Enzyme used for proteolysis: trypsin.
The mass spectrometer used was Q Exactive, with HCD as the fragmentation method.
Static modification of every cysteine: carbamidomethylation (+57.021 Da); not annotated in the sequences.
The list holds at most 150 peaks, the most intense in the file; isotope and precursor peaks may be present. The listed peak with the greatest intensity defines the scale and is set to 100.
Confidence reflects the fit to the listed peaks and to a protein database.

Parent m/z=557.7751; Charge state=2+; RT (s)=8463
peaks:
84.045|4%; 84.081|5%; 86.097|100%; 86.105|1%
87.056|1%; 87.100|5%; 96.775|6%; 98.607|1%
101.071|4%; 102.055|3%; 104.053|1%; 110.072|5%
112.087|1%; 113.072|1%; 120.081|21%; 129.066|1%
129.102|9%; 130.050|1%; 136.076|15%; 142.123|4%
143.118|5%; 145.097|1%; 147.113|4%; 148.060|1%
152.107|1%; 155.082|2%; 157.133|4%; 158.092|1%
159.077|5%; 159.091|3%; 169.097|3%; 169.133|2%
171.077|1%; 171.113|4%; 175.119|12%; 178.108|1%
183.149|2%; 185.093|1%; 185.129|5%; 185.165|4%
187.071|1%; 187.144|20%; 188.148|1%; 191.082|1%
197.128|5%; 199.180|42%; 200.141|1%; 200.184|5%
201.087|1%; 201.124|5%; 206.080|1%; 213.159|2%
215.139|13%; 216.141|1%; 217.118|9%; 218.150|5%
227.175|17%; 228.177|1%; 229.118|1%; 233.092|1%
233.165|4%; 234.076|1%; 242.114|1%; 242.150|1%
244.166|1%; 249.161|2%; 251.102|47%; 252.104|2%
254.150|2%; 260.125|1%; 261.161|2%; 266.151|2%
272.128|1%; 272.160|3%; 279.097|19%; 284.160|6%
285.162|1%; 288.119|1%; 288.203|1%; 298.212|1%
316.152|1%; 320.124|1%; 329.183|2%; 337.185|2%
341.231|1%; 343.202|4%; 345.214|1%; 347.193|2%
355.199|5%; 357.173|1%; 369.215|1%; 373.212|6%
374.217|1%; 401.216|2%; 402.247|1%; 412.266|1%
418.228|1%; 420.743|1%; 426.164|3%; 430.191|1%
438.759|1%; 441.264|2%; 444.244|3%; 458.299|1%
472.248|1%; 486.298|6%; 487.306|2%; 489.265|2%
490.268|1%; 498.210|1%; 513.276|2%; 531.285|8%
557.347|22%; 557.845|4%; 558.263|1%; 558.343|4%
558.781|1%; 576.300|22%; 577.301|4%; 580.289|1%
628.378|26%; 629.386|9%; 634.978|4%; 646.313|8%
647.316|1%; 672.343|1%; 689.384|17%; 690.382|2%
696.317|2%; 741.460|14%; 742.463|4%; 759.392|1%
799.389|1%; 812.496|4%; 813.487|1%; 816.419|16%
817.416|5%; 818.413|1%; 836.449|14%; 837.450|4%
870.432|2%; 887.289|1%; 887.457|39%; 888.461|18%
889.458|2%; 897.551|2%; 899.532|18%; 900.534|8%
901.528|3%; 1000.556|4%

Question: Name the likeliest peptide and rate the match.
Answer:
  DYFLSAAEAK - 99%

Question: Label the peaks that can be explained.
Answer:
86.097  imm. L/I
251.102  a2+
576.300  y6+
120.081  imm. F
279.097  b2+
689.384  y7+
136.076  imm. Y
836.449  y8+
129.102  y1-H2O+
84.081  imm. K-NH3
218.150  y2+
201.124  y2-NH3+
87.100  imm. L/I M+1
837.450  y8+ M+1
147.113  y1+
84.045  imm. E-H2O
577.301  y6+ M+1
272.160  int. LSA
102.055  imm. E
426.164  b3+
254.150  int. LSA-H2O
489.265  y5+
252.104  a2+ M+1
347.193  y3+
329.183  y3-H2O+
690.382  y7+ M+1
418.228  y4+
200.141  y2-H2O+